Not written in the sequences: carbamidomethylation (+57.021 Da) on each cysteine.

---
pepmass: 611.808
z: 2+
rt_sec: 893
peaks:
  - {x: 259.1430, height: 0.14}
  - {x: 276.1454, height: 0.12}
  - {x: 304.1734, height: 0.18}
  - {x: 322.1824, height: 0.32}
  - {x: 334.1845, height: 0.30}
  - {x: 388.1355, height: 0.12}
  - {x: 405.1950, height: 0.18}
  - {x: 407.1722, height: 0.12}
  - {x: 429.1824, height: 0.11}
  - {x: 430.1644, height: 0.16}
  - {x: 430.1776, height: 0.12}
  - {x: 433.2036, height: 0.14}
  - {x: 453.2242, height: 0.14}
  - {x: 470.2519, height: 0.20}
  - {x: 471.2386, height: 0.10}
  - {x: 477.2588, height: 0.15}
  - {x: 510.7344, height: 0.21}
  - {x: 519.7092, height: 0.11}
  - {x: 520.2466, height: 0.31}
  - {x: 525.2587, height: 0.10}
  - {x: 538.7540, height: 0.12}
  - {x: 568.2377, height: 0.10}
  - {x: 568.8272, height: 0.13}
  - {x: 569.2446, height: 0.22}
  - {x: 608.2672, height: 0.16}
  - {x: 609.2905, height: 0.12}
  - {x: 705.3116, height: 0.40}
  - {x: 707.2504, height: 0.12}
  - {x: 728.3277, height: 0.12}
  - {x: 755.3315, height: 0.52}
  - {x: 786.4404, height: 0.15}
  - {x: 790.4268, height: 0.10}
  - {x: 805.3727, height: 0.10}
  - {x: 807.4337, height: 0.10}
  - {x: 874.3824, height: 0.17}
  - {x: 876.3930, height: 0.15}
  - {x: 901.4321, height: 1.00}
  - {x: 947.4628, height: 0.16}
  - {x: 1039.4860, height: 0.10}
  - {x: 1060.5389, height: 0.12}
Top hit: ALHPVHYEEK - 0.98
Mods: none; Molecular formula: C56H83N15O16; Explained intensity: 46%; Bonds covered: 5 of 9; Precursor neutral mass: 1221.601 Da; Residues the ladder does not order: A1-H3, P4-V5, H6-Y7
Peak labels: 405.1950 is y3; 705.3116 is y5; 901.4321 is y7; 322.1824 is b3; 947.4628 is b8; 538.7540 is b9^2; 304.1734 is b3-18; 334.1845 is int(HPV); 430.1644 is int(HYE); 471.2386 is int(HPVH); 755.3315 is int(PVHYEE)

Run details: The sample: organism: Macaca fascicularis; material: sperm. Protease used: trypsin. Run on timsTOF Pro.